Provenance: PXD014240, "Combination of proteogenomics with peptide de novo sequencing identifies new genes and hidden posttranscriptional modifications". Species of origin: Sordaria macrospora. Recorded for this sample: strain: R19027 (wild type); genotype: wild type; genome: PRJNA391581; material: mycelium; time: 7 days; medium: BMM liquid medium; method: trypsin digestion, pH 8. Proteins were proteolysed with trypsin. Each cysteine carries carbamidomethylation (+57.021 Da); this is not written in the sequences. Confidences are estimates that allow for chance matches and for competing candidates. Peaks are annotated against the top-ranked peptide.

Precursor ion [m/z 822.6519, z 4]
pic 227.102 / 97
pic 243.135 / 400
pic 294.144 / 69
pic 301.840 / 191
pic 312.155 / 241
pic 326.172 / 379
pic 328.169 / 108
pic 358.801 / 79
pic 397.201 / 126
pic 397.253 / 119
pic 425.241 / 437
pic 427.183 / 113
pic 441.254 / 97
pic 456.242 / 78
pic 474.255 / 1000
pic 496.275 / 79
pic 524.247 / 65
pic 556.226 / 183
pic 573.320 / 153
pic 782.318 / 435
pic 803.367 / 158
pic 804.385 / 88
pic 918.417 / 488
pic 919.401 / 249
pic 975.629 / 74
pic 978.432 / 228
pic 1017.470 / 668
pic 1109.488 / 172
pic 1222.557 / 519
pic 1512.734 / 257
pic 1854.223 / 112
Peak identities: 474.26 = y4+, 1017.47 = y9+, 918.42 = y8+, 425.24 = b4+, 243.14 = internal LE, 326.17 = internal EPV, 1512.73 = y14+, 312.16 = b3+, 556.23 = internal PEAEE, 803.37 = y7+, 573.32 = y5+, 427.18 = internal EPEA, 328.17 = internal PVM, 227.10 = internal EP, 441.25 = internal PVML, 496.28 = internal PLDAV, 456.24 = y4-H2O+, 294.14 = b3-H2O+
Peptide call: [Gln->pyro-Glu]-QSILEPEPEAEEPVMLPLDAVVDDDVPTEK
Estimated probability: 90%
Modified residues: cyclisation to pyroglutamate on the N-terminus
Precursor mass error: +2.9 ppm
Share of listed intensity explained: 67%
Bonds covered: 8 of 29
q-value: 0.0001